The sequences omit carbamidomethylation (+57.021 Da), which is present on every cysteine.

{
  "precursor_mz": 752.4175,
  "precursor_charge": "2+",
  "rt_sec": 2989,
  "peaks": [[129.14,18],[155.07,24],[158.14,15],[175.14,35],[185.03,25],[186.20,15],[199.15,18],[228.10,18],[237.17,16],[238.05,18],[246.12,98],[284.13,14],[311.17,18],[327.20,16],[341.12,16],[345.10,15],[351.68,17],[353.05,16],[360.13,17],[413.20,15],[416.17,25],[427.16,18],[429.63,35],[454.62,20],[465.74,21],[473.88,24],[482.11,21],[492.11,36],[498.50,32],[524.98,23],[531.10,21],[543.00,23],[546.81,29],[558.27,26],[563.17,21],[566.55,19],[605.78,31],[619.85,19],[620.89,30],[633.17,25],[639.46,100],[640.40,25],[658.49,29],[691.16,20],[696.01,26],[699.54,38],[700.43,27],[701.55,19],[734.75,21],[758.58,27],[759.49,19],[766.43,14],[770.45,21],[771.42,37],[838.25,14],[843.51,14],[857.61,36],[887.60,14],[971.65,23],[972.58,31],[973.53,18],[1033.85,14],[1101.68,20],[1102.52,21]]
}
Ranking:
- LLGPEHVNIVADAR 0.99
Modifications: none; Theoretical neutral mass: 1502.8205 Da; Precursor error: -0.1 ppm; Bond coverage: 8 of 13; Protein: phosphoserine transaminase (FOXG_07963, A0A0J9V4M4); Observed mass: 1502.820 Da; Residues the ladder does not order: P4-H6, N8-I9, V10-D12
Fragment annotation: 175.14 is y1 | 246.12 is y2 | 531.10 is y5 | 758.58 is y7 | 857.61 is y8 | 429.63 is y8++ | 639.46 is y12++ | 696.01 is y13++ | 284.13 is b3 | 158.14 is y1-NH3 | 843.51 is b8-NH3 | 199.15 is a2

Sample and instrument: Organism of origin: Fusarium oxysporum f. sp. lycopersici 4287. The sample: strain: 4287; extract: secreted proteins, 3 kDa cutoff concentrate, in-gel trypsin digest. Digestion enzyme: trypsin. Data acquired on LTQ Orbitrap Elite. Fragments were measured at unit resolution, so match them within 0.5 m/z.